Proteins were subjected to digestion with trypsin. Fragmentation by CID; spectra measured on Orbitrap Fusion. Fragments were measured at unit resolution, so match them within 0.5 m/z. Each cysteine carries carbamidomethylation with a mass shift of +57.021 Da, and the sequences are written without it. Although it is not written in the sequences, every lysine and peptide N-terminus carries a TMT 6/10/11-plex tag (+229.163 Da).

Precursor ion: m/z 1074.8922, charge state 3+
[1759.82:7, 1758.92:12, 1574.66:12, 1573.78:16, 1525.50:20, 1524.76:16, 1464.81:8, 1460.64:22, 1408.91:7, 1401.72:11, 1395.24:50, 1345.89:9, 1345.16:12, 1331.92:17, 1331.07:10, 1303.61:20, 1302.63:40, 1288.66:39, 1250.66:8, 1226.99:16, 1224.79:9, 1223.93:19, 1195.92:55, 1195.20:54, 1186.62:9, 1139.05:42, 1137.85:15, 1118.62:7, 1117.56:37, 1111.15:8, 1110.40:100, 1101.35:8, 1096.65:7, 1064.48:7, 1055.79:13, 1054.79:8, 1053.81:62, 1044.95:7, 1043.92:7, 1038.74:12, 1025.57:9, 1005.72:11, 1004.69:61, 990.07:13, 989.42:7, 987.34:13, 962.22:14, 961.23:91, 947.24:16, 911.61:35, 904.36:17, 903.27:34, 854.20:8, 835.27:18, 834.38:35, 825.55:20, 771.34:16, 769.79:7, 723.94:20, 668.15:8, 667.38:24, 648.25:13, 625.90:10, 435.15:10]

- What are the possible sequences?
  SHSTEPGLVLTLGQGDVGQLGLGENVMER
Confidence: very strong

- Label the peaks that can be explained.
  435.15 y3, 625.90 b10(2+), 648.25 y5, 771.34 b5, 825.55 b14(2+), 834.38 y7, 835.27 y7 M+1, 854.20 b15(2+), 911.61 b16(2+), 961.23 b17(2+), 987.34 y19(2+) or y9-17, 989.42 b18(2+), 1043.92 y20(2+), 1053.81 b19(2+), 1101.35 b20-18(2+), 1110.40 b20(2+), 1117.56 y10, 1118.62 y10 M+1, 1139.05 b21(2+), 1186.62 b22-17(2+) or b22-18(2+), 1195.20 b22(2+), 1223.93 b23(2+), 1226.99 y24(2+), 1250.66 b10, 1288.66 b24(2+), 1302.63 y12, 1303.61 y12 M+1, 1345.16 b25(2+), 1401.72 y13, 1460.64 b27(2+), 1464.81 b12, 1524.76 b28(2+), 1573.78 y15, 1574.66 y15 M+1, 1758.92 y17, 1759.82 y17 M+1

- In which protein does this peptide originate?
  Regulator of chromosome condensation (RCC1, P18754), residues 29 to 57.

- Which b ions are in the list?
  b5, b10, b12, b14, b15, b16, b17, b18, b19, b20, b21, b22, b23, b24, b25, b27 and b28.

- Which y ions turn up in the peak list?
  y3, y5, y7, y10, y12, y13, y15, y17, y20 and y24.

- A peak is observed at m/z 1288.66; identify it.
  m/z 1288.66 is identified as b24(2+), representing the first 24 residues (SHSTEPGLVLTLGQGDVGQLGLGE), charge 2+.